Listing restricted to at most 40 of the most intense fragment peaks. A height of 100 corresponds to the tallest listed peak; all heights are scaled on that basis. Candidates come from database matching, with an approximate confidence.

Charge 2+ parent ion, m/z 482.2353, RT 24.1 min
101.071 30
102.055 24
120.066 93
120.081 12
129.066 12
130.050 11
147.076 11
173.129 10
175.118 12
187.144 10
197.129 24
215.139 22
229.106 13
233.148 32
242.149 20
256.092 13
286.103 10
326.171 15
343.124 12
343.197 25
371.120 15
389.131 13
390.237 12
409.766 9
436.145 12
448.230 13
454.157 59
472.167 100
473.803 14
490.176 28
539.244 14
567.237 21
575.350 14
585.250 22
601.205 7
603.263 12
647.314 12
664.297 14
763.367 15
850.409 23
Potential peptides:
1. EGSDTIQIT, confident
Modifications: none; Formula: C39H66N10O18; Explained intensity: 55%; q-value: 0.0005; From protein: Beta-hexosaminidase (AFUA_8G05020, Q4WCB5); Residues: 134-142; Neutral mass: 962.456 Da; Cleavage: one end was not made by the enzyme; Order not fixed by the main ion series: E1-D4
What each peak is: 472.17 (b5-H2O), 120.07 (y1), 233.15 (y2), 101.07 (imm(Q)), 490.18 (b5), 343.20 (y3-H2O), 102.06 (a1), 585.25 (b6-H2O), 215.14 (y2-H2O), 242.15 (internal IQ), 371.12 (b4-H2O), 575.35 (y5), 389.13 (b4), 256.09 (b3-H2O), 603.26 (b6)

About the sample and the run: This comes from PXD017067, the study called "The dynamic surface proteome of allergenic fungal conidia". Proteins were digested with trypsin. For these measurements the instrument was Q Exactive.